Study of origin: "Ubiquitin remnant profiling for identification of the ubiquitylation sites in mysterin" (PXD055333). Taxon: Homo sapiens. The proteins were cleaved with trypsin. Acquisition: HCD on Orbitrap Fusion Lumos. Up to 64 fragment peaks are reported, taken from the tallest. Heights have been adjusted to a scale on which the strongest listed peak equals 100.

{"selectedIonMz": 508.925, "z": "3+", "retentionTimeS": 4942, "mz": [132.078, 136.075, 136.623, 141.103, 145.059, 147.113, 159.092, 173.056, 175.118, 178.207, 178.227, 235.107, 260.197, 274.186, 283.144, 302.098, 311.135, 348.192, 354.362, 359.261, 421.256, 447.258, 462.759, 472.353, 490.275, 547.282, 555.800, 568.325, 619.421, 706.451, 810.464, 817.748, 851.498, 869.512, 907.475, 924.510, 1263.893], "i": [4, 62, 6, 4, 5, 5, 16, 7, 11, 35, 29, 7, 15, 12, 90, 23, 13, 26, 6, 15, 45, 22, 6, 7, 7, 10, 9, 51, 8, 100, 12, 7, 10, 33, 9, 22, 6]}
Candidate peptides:
1. DGELWNK[GG]FFVR: 99%
Elemental formula: C71H101N19O19; Theoretical neutral mass: 1523.7521 Da; Share of listed intensity explained: 31%; Bonds covered: 9 of 10; Species: Homo sapiens; Measured neutral mass: 1523.753 Da; Residues the ladder does not order: D1-G2
Peak identities:
- 175.118: y1
- 274.186: y2
- 421.256: y3
- 568.325: y4
- 810.464: y5
- 924.510: y6
- 462.759: y6(2+)
- 555.800: y7(2+)
- 173.056: b2
- 302.098: b3
- 907.475: y6-NH3
- 547.282: y7-NH3(2+)
- 145.059: a2
- 159.092: imm(W)